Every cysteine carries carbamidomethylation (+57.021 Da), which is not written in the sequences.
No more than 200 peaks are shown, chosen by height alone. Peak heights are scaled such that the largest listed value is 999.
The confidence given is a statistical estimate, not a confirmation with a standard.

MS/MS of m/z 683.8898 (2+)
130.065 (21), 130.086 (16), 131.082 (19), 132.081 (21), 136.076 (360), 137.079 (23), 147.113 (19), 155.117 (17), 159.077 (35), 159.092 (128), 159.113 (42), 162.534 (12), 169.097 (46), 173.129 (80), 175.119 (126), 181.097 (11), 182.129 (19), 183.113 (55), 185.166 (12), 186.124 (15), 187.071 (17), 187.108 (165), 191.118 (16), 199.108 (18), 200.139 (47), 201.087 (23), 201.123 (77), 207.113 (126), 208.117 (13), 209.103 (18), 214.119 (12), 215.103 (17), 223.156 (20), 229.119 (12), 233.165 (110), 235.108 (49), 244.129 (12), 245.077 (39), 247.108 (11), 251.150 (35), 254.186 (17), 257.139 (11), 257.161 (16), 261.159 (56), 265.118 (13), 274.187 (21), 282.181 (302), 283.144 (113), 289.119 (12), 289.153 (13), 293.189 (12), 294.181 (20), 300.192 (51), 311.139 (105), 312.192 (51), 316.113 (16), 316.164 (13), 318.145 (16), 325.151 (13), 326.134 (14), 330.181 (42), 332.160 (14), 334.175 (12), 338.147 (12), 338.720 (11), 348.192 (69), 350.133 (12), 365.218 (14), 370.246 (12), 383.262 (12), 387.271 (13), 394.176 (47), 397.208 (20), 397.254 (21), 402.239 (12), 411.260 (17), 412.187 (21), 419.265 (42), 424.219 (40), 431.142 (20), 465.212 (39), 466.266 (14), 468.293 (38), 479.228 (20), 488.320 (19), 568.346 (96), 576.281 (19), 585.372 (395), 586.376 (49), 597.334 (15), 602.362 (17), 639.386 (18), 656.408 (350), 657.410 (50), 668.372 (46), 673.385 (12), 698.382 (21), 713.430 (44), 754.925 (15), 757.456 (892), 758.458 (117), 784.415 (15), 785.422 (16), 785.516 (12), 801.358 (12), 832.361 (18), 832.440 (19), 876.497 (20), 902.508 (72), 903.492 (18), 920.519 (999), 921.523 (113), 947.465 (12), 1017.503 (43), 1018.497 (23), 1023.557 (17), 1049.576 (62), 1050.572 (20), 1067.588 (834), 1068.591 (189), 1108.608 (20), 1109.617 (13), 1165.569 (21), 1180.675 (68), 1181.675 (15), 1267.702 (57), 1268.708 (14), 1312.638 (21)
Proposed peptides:
  VSIFYTAPTLVR (confident, 99%)
PTMs: none
Backbone bonds with an ion: 11 of 11
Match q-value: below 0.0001
Measured neutral mass: 1365.765 Da
Order not shown by the fragments: none
Ions assigned: 175.119: y1; 274.187: y2; 387.271: y3; 488.320: y4; 585.372: y5; 656.408: y6; 757.456: y7; 920.519: y8; 1067.588: y9; 1180.675: y10; 1267.702: y11; 187.108: b2; 300.192: b3; 257.161: y2-NH3; 370.246: y3-NH3; 568.346: y5-NH3; 639.386: y6-NH3; 902.508: y8-H2O; 903.492: y8-NH3; 1049.576: y9-H2O; 169.097: b2-H2O; 282.181: b3-H2O; 159.113: a2; 173.129: int. SI-CO; 181.097: int. PT-H2O; 183.113: int. SI-H2O; 199.108: int. PT; 201.123: int. SI; 233.165: int. IF-CO; 247.108: int. YT-H2O; 261.159: int. IF; 265.118: int. YT; 283.144: int. FY-CO; 294.181: int. PTL-H2O; 311.139: int. FY; 312.192: int. PTL; 330.181: int. SIF-H2O; 348.192: int. SIF; 394.176: int. FYT-H2O; 411.260: int. PTLV; 412.187: int. FYT; 136.076: imm(Y); 137.079: imm(Y) isotope; 586.376: y5 isotope; 657.410: y6 isotope; 758.458: y7 isotope; 921.523: y8 isotope; 1050.572: y9-H2O isotope; 1068.591: y9 isotope; 1181.675: y10 isotope; 1268.708: y11 isotope

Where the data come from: Sampled organism(s): Cajanus cajan. Conditions of this sample: material: leaf. The protein sample was treated with trypsin for digestion. Instrument of acquisition: Q Exactive HF.